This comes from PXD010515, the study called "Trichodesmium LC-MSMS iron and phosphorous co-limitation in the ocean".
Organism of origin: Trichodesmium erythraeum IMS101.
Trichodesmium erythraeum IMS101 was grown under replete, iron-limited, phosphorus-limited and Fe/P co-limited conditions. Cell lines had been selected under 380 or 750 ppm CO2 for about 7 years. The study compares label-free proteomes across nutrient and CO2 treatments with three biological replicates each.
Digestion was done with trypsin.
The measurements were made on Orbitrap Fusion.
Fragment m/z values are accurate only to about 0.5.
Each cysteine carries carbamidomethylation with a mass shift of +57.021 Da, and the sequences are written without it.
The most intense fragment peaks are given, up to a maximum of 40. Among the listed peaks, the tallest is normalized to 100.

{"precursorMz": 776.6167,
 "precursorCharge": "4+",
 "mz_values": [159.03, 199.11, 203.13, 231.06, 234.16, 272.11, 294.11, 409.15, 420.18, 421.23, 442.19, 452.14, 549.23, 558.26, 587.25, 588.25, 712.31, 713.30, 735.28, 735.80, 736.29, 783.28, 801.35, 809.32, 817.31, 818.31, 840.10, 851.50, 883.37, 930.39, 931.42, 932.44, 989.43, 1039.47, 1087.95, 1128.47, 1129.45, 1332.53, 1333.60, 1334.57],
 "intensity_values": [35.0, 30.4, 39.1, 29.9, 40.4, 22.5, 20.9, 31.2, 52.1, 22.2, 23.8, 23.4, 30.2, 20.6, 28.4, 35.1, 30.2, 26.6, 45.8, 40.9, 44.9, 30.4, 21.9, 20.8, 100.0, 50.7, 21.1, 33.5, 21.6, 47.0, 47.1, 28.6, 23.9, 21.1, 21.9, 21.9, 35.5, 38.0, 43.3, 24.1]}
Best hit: TENDKNDLPTLVFFHGFGGGSSAYEWSK (very high)
Modified residues: none
Elemental formula: C141H199N35O45
Calculated monoisotopic mass: 3102.4359 Da
Precursor mass error: +0.6 ppm
Intensity explained: 61%
Measured neutral mass: 3102.438 Da
Residues the ladder does not order: T1-E2, N3-K5, T10-F14, G16-S22, S27-K28
Peaks accounted for: b7 817.31 | y3 420.18 | b7+i 818.31 | b8 930.39 | y14²⁺ 735.28 | b25-H2O²⁺ 1333.60 | y2 234.16 | a2 203.13 | y13 1332.53 | b5 588.25 | Imm-W 159.03 | b7²⁺ 409.15 | y6 783.28 | y5 712.31 | y4 549.23 | b2 231.06 | b4-H2O 442.19 | y20²⁺ 1087.95 | y11 or b10 1128.47 | y22³⁺ 801.35 | y19²⁺ 1039.47 | y15²⁺ or b14-NH3²⁺ 809.32